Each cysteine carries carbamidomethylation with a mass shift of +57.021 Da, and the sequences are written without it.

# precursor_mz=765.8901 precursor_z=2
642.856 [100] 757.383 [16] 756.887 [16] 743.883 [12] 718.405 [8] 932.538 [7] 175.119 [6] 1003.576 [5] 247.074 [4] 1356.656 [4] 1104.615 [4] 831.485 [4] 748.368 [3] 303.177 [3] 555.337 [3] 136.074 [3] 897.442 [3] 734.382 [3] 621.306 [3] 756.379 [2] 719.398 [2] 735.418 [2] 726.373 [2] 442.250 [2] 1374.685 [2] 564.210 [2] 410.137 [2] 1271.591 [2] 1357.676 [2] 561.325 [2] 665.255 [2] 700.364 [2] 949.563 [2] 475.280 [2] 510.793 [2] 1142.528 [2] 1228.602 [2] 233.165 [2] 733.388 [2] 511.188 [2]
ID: MDYTATIYLRQR (99%)
Calculated monoisotopic mass: 1529.7660 Da
Precursor error: -0.3 ppm
Matched intensity: 83%
Neutral mass: 1529.766 Da
Order taken from the database: T6-I7, Y8-R10
Fragment ions:
136.074,imm Y
175.119,y1
247.074,b2
303.177,y2
410.137,b3
442.250,y3-NH3
475.280,y7++
510.793,y8++
511.188,b4
555.337,y4-NH3
561.325,y9++
564.210,b5-H2O
642.856,y10++
665.255,b6-H2O
700.364,y11++
718.405,y5-NH3
735.418,y5
756.887,p-H2O++
757.383,p-NH3++
831.485,y6-NH3
932.538,y7-NH3
949.563,y7
1003.576,y8-NH3
1104.615,y9-NH3
1228.602,b10
1356.656,b11

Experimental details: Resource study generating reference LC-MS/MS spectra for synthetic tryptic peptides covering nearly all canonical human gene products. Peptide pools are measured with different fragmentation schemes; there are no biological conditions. Conditions of this sample: run type: standard. Fragmentation by HCD. Material: synthetic peptides.